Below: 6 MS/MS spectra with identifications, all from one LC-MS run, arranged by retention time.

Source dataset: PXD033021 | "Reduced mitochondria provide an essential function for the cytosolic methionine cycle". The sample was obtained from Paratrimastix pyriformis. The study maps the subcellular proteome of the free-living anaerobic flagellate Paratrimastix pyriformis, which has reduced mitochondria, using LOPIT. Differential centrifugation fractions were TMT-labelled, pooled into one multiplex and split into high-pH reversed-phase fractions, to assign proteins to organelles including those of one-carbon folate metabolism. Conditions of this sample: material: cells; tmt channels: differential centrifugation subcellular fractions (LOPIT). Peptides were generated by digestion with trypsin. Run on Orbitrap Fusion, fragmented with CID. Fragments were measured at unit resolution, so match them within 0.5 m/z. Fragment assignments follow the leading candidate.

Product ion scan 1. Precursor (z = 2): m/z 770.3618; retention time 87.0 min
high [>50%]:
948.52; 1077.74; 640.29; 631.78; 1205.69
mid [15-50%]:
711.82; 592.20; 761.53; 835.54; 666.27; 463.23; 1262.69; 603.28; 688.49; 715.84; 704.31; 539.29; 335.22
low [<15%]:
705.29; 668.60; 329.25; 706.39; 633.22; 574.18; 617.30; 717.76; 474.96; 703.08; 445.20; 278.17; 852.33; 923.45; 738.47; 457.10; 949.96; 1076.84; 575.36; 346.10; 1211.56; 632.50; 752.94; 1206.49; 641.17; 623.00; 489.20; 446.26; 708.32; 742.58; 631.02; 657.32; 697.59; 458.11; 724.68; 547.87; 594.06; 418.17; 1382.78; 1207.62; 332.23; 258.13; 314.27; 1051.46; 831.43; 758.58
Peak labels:
278.17  y2
329.25  b1
335.22  y3
445.20  y4-H2O
463.23  y4
489.20  b2
574.18  y5-H2O
592.20  y5
617.30  b3
688.49  b4
761.53  precursor-H2O²⁺
835.54  b5
852.33  y7
923.45  y8
948.52  b6
1051.46  y9
1077.74  b7
1205.69  b8
1206.49  b8 M+1
1211.56  y10
1262.69  b9
Best match: [TMT6plex]-VC[Carbamidomethyl]QAM[Oxidation]IEQGC[Carbamidomethyl]V (0.99)

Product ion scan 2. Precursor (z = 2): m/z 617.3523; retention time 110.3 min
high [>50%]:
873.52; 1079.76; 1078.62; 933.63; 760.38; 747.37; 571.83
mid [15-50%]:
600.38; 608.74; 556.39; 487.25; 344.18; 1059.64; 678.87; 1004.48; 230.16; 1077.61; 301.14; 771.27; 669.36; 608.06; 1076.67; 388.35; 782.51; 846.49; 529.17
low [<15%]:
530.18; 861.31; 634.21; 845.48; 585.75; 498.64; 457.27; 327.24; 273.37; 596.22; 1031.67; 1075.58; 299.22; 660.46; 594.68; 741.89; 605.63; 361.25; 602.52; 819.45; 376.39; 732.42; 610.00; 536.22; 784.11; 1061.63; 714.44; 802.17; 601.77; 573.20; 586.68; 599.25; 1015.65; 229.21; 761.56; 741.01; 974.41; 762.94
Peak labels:
301.14  b1
344.18  y2-NH3
361.25  y2
388.35  b2
457.27  y3-NH3
487.25  b3
600.38  b4
608.74  precursor-H2O²⁺
634.21  y4
732.42  a5
747.37  y5
760.38  b5
761.56  b5 M+1
845.48  a6
846.49  y6
873.52  b6
933.63  y7
1059.64  b7
Best match: [TMT6plex]-ASVLC[Carbamidomethyl]IWR (0.99)

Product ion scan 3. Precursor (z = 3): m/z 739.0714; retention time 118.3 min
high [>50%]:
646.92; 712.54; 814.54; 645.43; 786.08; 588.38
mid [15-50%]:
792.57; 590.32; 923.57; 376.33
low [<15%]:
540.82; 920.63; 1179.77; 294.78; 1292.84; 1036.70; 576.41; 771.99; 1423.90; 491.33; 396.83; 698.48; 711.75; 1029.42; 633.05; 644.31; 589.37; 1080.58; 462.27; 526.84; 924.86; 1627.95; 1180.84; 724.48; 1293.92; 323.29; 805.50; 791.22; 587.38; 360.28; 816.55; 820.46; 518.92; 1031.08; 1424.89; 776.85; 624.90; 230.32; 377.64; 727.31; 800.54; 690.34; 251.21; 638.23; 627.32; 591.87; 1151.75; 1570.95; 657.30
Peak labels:
294.78  y3²⁺
323.29  y4²⁺
376.33  y1
396.83  y5²⁺
462.27  y6²⁺
491.33  y2
540.82  b7²⁺
588.38  y3
589.37  y3 M+1
590.32  b8²⁺ or b3
645.43  y4
646.92  b9²⁺
698.48  y10²⁺
712.54  b10²⁺
786.08  b11²⁺
792.57  y5
814.54  b12²⁺
923.57  y6
1036.70  y7
1080.58  b7
1179.77  b8
1180.84  b8 M+1
1292.84  b9
1293.92  b9 M+1
1423.90  b10
1424.89  b10 M+1
1570.95  b11
1627.95  b12
Best match: [TMT6plex]-FRGETPYVIMFGPDK[TMT6plex] (0.99)

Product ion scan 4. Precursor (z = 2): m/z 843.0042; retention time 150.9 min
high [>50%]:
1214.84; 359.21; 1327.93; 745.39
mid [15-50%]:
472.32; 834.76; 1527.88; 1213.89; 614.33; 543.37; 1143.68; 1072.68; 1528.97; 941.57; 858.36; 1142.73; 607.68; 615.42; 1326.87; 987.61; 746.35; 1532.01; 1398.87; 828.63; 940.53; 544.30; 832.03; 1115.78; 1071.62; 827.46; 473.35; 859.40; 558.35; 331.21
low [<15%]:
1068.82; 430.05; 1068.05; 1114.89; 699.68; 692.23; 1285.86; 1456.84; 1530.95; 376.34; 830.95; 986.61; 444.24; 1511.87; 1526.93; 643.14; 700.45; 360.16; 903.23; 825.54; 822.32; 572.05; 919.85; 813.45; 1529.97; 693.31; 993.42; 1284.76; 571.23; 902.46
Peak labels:
331.21  a1
359.21  b1
360.16  b1 M+1
444.24  a2
472.32  y4 or b2
543.37  b3
544.30  b3 M+1
571.23  y5
572.05  y10²⁺
607.68  y11²⁺
614.33  b4
615.42  b4 M+1
699.68  y6
745.39  b5
746.35  b5 M+1
827.46  y7
858.36  b6
859.40  b6 M+1
940.53  y8
986.61  b7
1071.62  y9
1142.73  y10
1213.89  y11
1284.76  b10
1326.87  y12
Best match: [TMT6plex]-EIAAMLQQVAILR (0.99)

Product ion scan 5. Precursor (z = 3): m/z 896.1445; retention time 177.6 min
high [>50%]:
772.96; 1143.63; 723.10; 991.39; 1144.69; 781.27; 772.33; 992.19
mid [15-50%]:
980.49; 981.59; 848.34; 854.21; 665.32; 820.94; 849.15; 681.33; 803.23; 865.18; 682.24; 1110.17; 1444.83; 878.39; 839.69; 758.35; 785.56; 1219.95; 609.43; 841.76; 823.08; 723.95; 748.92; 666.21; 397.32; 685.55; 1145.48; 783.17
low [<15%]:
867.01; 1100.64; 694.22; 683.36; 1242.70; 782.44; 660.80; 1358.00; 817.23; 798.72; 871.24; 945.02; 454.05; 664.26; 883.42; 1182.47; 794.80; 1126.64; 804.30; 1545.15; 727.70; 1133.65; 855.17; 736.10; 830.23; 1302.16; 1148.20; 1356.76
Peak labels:
664.26  y5-NH3
681.33  y5
685.55  b11-H2O²⁺
694.22  b11²⁺
723.10  b12²⁺
772.33  b13²⁺
781.27  b5
782.44  b5 M+1
848.34  y15²⁺
854.21  b14²⁺
878.39  b6
980.49  y8
991.39  b7
992.19  b7 M+1
1143.63  y9
1144.69  y9 M+1
1148.20  y20-H2O²⁺
1242.70  y10
1356.76  y12
1444.83  b12
Best match: [TMT6plex]-GSPFYPLPELGGVYSPDIVFFR (0.90)

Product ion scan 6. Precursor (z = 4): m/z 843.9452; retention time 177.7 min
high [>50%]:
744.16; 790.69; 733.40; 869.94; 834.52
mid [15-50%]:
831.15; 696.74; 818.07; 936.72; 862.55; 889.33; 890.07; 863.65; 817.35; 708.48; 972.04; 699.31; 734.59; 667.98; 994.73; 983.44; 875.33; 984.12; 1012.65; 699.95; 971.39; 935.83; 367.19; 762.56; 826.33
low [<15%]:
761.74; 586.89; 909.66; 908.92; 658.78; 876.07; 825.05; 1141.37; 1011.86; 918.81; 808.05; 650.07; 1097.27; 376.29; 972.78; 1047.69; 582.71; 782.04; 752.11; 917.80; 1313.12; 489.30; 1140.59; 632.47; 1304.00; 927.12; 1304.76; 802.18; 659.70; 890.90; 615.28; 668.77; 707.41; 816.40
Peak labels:
367.19  y4²⁺
376.29  y1
489.30  y2
615.28  b10²⁺
632.47  y10²⁺
667.98  y11²⁺
696.74  y12²⁺
733.40  y4
734.59  y4 M+1
816.40  y5-H2O
834.52  y5
889.33  b16²⁺
908.92  b17-H2O²⁺
1012.65  b7-H2O
Best match: [TMT6plex]-IMANIEEAAGSVAFGSGM[Oxidation]GAVSAATTPFLK[TMT6plex] (0.90)